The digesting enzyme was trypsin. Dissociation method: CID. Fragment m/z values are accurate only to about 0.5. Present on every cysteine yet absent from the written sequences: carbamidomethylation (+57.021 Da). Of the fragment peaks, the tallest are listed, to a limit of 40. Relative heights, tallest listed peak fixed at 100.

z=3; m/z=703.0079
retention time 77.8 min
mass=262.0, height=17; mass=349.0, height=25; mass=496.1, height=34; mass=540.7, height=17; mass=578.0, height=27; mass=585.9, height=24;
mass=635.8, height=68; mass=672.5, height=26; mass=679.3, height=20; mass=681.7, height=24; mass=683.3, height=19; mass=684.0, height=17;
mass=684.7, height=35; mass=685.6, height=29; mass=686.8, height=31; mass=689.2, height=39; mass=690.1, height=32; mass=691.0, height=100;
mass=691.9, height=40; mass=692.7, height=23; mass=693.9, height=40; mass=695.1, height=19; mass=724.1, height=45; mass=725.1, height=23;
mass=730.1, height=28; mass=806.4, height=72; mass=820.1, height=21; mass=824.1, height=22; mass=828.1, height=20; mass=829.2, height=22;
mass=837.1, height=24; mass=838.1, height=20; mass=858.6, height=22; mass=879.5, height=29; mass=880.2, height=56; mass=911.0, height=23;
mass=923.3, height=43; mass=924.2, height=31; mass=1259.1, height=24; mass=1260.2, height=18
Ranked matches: {"AAVQGSSEPEAGWLDLFSSR": 0.90}
Modified residues: none
Molecular formula: C92H139N25O32
Precursor error: +0.0 ppm
Cleavages seen: 7 of 19
Precursor neutral mass: 2106.002 Da
Explained peaks: 806.4 b16^2 | 635.8 b13^2 | 880.2 b17^2 | 724.1 y6 | 923.3 b18^2 | 689.2 y12^2 | 496.1 y4 | 730.1 b8 | 349.0 y3 | 837.1 y7 | 725.1 y6+i | 683.3 b14-H2O^2 | 540.7 y9^2 | 262.0 y2